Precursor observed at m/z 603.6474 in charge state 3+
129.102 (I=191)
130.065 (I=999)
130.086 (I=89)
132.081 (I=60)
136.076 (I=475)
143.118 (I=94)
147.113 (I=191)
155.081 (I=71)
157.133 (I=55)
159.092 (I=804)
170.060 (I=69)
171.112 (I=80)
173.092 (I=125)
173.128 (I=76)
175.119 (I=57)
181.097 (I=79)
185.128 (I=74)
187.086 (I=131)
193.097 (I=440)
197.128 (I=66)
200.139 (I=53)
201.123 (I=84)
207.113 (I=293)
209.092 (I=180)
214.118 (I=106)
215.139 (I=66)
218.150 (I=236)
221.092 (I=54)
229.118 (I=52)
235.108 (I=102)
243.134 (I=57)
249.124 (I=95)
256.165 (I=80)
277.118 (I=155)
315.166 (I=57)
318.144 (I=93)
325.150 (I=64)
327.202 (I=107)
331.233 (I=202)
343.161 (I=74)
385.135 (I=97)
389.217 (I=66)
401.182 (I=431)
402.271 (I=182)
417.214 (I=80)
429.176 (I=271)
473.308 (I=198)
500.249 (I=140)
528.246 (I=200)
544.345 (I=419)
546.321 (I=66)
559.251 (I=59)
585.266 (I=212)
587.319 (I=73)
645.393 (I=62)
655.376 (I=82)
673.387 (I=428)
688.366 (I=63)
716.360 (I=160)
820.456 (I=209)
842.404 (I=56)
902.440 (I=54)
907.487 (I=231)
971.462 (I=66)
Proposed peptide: EPGYVGLWSFEAAALAK 0.99
Formula: C86H125N19O24
Monoisotopic mass: 1807.9145 Da
Share of listed intensity explained: 72%
Bond coverage: 10 of 16
Precursor neutral mass: 1807.920 Da
Stretches of unproven order: E1-L7
Matched peaks:
m/z 129.102: y1-H2O
m/z 130.086: y1-NH3
m/z 136.076: Imm-Y
m/z 143.118: int GL-CO
m/z 147.113: y1
m/z 155.081: int PG
m/z 157.133: int AL-CO
m/z 159.092: Imm-W
m/z 171.112: int GL
m/z 185.128: int AL
m/z 193.097: int GY-CO
m/z 200.139: y2-H2O
m/z 201.123: y2-NH3
m/z 207.113: int SF-CO
m/z 209.092: b2-H2O
m/z 214.118: int AAA
m/z 218.150: y2
m/z 221.092: int GY
m/z 235.108: int SF
m/z 249.124: int FE-CO
m/z 256.165: int AAL
m/z 277.118: int FE
m/z 318.144: int PGY
m/z 327.202: int AAAL
m/z 331.233: y3
m/z 343.161: int EAAA
m/z 402.271: y4
m/z 417.214: int PGYV
m/z 429.176: b4-H2O
m/z 473.308: y5
m/z 528.246: b5-H2O
m/z 544.345: y6
m/z 585.266: b6-H2O
m/z 587.319: int PGYVGL
m/z 655.376: y7-H2O
m/z 673.387: y7
m/z 688.366: a7
m/z 716.360: b7
m/z 820.456: y8
m/z 902.440: b8
m/z 907.487: y9
m/z 971.462: b9-H2O

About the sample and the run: Cleavage enzyme: trypsin. Acquired on Q Exactive with HCD.